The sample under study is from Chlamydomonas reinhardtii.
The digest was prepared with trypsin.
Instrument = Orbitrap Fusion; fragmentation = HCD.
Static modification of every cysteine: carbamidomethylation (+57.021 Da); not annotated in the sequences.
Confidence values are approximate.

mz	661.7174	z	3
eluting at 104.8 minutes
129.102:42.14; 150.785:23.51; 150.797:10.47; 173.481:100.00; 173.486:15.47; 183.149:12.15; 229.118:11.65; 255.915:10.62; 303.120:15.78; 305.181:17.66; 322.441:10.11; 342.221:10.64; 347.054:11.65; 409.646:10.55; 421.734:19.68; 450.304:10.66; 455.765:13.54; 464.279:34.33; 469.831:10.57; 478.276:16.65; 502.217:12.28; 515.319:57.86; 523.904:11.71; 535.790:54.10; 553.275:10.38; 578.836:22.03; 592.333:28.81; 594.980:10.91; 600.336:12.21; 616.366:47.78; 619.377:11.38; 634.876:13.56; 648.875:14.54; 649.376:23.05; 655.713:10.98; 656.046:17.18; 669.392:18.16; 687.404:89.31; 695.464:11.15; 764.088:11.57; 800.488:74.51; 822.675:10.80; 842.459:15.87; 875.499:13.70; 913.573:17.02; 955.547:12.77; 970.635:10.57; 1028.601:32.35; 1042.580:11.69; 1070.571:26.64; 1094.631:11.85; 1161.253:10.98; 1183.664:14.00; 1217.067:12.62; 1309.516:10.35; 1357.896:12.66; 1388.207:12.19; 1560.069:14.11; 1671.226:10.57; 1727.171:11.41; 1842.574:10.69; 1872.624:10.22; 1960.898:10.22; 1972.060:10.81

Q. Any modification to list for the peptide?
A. Modifications to report: none.

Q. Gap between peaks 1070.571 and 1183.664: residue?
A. Here the gap is 113.093, a match for leucine or isoleucine (L/I) with its residue mass of 113.084.

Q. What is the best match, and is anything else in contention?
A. KVEDKEILDLLATPISAK (prob. 99%)

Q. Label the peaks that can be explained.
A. 129.102 is y1-H2O, 229.118 is int VE, 305.181 is y3, 421.734 is b7++, 478.276 is b8++, 502.217 is int EDKE, 515.319 is y5, 535.790 is b9++, 592.333 is b10++, 600.336 is b5, 616.366 is y6, 619.377 is y12-NH3++, 648.875 is b11++, 649.376 is b11++ iso1, 655.713 is parent-H2O+++, 656.046 is parent-NH3+++, 669.392 is y7-H2O, 687.404 is y7, 800.488 is y8, 842.459 is b7, 913.573 is y9, 955.547 is b8, 1028.601 is y10, 1042.580 is a9, 1070.571 is b9, 1183.664 is b10